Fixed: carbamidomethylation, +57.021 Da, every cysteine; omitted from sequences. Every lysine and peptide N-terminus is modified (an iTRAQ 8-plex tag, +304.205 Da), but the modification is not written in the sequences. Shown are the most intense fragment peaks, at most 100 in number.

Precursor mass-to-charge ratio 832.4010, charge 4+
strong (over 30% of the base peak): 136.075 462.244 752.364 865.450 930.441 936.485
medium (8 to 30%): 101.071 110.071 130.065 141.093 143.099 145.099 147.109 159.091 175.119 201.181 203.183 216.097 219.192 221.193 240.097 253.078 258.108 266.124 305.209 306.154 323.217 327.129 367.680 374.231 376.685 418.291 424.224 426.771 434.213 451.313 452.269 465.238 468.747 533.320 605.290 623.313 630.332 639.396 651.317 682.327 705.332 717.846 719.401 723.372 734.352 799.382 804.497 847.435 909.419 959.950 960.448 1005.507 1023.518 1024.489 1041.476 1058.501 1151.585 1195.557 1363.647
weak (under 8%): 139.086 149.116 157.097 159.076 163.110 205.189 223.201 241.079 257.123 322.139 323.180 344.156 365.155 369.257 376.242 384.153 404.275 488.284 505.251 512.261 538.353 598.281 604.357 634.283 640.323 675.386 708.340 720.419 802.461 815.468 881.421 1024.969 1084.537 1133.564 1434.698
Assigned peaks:
175.119 → y1
462.244 → y3
634.283 → y5
705.332 → y6
930.441 → y9
1058.501 → y10
1195.557 → y11
598.281 → y11²⁺
1363.647 → y13
682.327 → y13²⁺
1434.698 → y14
717.846 → y14²⁺
799.382 → y15²⁺
909.419 → y17²⁺
959.950 → y18²⁺
465.238 → b1
651.317 → b2
752.364 → b3
865.450 → b4
936.485 → b5
1023.518 → b6
1151.585 → b7
1041.476 → y10-NH3
734.352 → b3-H2O
847.435 → b4-H2O
1005.507 → b6-H2O
1133.564 → b7-H2O
159.076 → int AS
216.097 → int SQ
240.097 → int QE-H2O
257.123 → int QQ
258.108 → int QE
266.124 → int HQ
306.154 → int PAH
322.139 → int TGY
344.156 → int SQQ
384.153 → int GYY
434.213 → int PAHQ
101.071 → immonium Q
110.071 → immonium H
136.075 → immonium Y
159.091 → immonium W
960.448 → y18²⁺ isotope
Peptide call: CWTLASQQETGYYAPAHQPGAAGDWTR, 90%
Modified residues: only the fixed ones; Elemental formula: C140[13C]7H212N41[15N]O45S; Calculated mass: 3325.5518 Da; Error: +6.9 ppm; Matched intensity: 57%; Bonds covered: 19 of 26; Precursor neutral mass: 3325.575 Da; Residues the ladder does not order: Q8-E9, G11-Y12, P15-A16, P19-A21, G23-D24, W25-T26

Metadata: The origin of the sample is Penaeus vannamei. Sample details: material: hepatopancreas; treatment: white spot syndrome virus infection; time: 12 h post infection. The protease used was trypsin. Measured on Q Exactive HF.